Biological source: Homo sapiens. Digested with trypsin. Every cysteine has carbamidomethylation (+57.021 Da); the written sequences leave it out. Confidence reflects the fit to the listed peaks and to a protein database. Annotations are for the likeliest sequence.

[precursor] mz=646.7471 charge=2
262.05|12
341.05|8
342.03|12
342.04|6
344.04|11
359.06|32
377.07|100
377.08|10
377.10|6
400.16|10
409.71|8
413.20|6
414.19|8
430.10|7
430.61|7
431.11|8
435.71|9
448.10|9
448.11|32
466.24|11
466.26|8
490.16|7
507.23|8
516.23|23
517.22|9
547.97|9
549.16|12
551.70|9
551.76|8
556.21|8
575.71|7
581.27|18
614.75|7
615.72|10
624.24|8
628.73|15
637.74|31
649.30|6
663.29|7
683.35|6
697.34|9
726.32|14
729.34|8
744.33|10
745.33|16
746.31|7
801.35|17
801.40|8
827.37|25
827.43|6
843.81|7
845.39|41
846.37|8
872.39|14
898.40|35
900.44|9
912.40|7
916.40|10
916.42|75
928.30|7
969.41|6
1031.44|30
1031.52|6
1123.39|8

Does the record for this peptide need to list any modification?
Yes; phosphorylation on Y11.

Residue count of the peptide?
Length: 11 residues.

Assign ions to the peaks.
262.05 y1 +Y[Phospho], 377.07 y2 +D, 448.11 y3 +A, 549.16 y4 +T, 928.30 y7 +TDY, 466.24 b5, 581.27 b6 +D, 744.33 b7 +Y, 845.39 b8 +T, 916.42 b9 +A, 1031.44 b10 +D, 516.23 b10(2+), 359.06 y2-H2O, 430.10 y3-H2O, 726.32 b7-H2O, 827.37 b8-H2O, 414.19 b8-H2O(2+), 898.40 b9-H2O, 507.23 b10-H2O(2+), 637.74 p-H2O(2+)

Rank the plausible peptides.
GLHGTDYTADY[Phospho] 99%

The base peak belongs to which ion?
m/z 377.07 is y2: the last 2 residues (DY), charge 1+.

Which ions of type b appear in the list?
b5, b6, b7, b8, b9 and b10.

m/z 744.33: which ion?
mz=744.33; ion=b7; description=the first 7 residues (GLHGTDY), charge 1+